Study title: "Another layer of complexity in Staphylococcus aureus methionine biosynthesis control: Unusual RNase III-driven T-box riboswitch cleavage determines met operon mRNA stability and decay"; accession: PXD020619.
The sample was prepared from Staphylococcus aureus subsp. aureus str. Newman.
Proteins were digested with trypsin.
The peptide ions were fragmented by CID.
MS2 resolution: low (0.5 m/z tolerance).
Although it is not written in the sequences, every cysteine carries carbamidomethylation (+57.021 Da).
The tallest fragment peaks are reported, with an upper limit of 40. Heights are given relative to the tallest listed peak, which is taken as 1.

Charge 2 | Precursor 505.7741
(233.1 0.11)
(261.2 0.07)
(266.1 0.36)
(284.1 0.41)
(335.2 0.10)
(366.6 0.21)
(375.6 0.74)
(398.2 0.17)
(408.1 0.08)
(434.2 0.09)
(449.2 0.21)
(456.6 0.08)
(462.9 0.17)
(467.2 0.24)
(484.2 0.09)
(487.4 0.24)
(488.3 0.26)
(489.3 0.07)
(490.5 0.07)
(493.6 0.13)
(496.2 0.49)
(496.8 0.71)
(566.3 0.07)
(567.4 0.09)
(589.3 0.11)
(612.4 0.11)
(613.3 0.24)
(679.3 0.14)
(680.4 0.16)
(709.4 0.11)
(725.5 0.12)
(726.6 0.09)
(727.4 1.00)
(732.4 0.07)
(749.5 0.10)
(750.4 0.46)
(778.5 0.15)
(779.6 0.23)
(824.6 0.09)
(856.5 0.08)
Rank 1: LFHTLDEK[Label:13C(6)15N(2)] (confidence 99%)
Mods: a heavy SILAC label on K8; Calculated monoisotopic mass: 1009.5324 Da; Explained intensity: 53%; Backbone bonds with an ion: 6 of 7; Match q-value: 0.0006; Neutral mass: 1009.534 Da
Peak annotations:
(233.1 0.11) <a2>
(261.2 0.07) <b2>
(266.1 0.36) <?>
(284.1 0.41) <y2>
(335.2 0.10) <?>
(366.6 0.21) <?>
(375.6 0.74) <y6²⁺>
(398.2 0.17) <b3>
(408.1 0.08) <?>
(434.2 0.09) <?>
(449.2 0.21) <y7²⁺>
(456.6 0.08) <?>
(462.9 0.17) <?>
(467.2 0.24) <?>
(484.2 0.09) <?>
(487.4 0.24) <?>
(488.3 0.26) <?>
(489.3 0.07) <?>
(490.5 0.07) <?>
(493.6 0.13) <?>
(496.2 0.49) <?>
(496.8 0.71) <precursor-H2O²⁺>
(566.3 0.07) <?>
(567.4 0.09) <?>
(589.3 0.11) <?>
(612.4 0.11) <b5>
(613.3 0.24) <y5>
(679.3 0.14) <?>
(680.4 0.16) <?>
(709.4 0.11) <b6-H2O>
(725.5 0.12) <?>
(726.6 0.09) <?>
(727.4 1.00) <b6>
(732.4 0.07) <y6-H2O>
(749.5 0.10) <?>
(750.4 0.46) <y6>
(778.5 0.15) <?>
(779.6 0.23) <?>
(824.6 0.09) <?>
(856.5 0.08) <b7>